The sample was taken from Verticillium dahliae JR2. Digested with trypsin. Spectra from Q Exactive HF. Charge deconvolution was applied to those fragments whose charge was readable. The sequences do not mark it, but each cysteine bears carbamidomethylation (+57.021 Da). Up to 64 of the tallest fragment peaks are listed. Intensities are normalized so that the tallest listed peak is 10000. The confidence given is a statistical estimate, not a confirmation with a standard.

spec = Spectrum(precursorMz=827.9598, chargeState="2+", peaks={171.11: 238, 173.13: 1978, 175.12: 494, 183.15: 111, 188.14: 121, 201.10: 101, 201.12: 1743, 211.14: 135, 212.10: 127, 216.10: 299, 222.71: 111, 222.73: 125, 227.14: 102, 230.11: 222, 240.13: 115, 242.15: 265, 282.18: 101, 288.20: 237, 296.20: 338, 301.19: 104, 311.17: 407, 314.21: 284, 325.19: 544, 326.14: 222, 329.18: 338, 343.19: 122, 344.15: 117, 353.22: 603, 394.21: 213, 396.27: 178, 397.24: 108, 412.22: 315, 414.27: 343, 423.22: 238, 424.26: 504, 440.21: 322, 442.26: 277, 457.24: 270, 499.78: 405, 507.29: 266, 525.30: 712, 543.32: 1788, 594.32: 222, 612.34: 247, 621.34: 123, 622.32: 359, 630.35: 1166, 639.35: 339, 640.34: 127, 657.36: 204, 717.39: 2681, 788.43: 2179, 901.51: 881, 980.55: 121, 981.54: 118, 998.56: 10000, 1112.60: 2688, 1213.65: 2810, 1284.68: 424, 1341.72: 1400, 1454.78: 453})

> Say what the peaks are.
175.12 = y1 +R; 288.20 = y2 +I; 543.32 = y5 +PGT; 630.35 = y6 +S; 717.39 = y7 +S; 788.43 = y8 +A; 901.51 = y9 +L; 998.56 = y10 +P; 499.78 = y10^2; 1213.65 = y12 +TN; 1284.68 = y13 +A; 1341.72 = y14 +G; 1454.78 = y15 +L; 201.12 = b2 +SI; 314.21 = b3 +L; 442.26 = b5 +GA; 657.36 = b7 +TN; 1112.60 = b12; 612.34 = y6-H2O; 980.55 = y10-H2O; 981.54 = y10-NH3; 296.20 = b3-H2O; 353.22 = b4-H2O; 424.26 = b5-H2O; 525.30 = b6-H2O; 639.35 = b7-H2O; 640.34 = b7-NH3; 173.13 = a2; 414.27 = a5; 171.11 = LG internal; 183.15 = PL-CO internal; 211.14 = PL internal; 212.10 = NP internal; 216.10 = TN internal; 230.11 = GAT internal; 242.15 = LGA internal; 282.18 = PLA internal; 325.19 = NPL internal; 344.15 = GATN internal

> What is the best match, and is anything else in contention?
SILGATNPLASSPGTIR
Probability: 99%
Competing matches: none

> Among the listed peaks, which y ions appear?
y1, y2, y5, y6, y7, y8, y9, y10, y12, y13, y14 and y15.

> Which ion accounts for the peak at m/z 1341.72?
Peak at m/z 1341.72, assigned y14: the last 14 residues (GATNPLASSPGTIR), charge 1+.